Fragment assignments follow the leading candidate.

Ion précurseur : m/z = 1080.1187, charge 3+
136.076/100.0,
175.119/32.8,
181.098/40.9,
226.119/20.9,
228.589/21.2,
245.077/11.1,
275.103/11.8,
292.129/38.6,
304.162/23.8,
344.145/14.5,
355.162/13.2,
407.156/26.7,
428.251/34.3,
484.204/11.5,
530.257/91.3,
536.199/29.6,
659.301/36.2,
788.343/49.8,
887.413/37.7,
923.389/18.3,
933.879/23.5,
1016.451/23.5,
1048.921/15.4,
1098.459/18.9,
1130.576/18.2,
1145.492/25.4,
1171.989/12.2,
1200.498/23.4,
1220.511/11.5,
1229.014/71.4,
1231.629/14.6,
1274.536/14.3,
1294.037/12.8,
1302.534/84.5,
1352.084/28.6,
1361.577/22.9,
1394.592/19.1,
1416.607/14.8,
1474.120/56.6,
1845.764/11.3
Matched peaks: 175.119 -> y1, 304.162 -> y2, 530.257 -> y4, 659.301 -> y5, 788.343 -> y6, 887.413 -> y7, 1016.451 -> y8, 1145.492 -> y9, 1274.536 -> y10, 1361.577 -> y11, 1048.921 -> y17++, 1098.459 -> y18++, 1171.989 -> y19++, 1200.498 -> y20++, 1229.014 -> y21++, 1352.084 -> y23++, 1416.607 -> y24++, 1474.120 -> y25++, 292.129 -> b2, 407.156 -> b3, 536.199 -> b4, 1394.592 -> b12, 1220.511 -> y21-NH3++, 1294.037 -> y22-NH3++, 275.103 -> b2-NH3, 226.119 -> PQ internal, 245.077 -> DE internal, 344.145 -> DEV internal, 355.162 -> PQE internal, 484.204 -> PQEE internal, 136.076 -> immonium Y
Proposed peptides:
* YQDEVFGGFVTEPQEESEEEVEEPEER + a sodium ion in place of a proton (+21.982 Da) (site open) | 0.90
Protein: Ras GTPase-activating protein-binding protein 1 (G3BP1, Q13283)

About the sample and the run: The origin of the sample is Homo sapiens. Recorded for this sample: material: stress granule immunoprecipitate; genotype: FUS wild type; treatment: anti-GFP pull-down (GFP-G3BP1); stress: sodium arsenite 0.5 mM. The peptides result from digestion with trypsin. The spectra come from Orbitrap Exploris 480, and fragmentation was by HCD.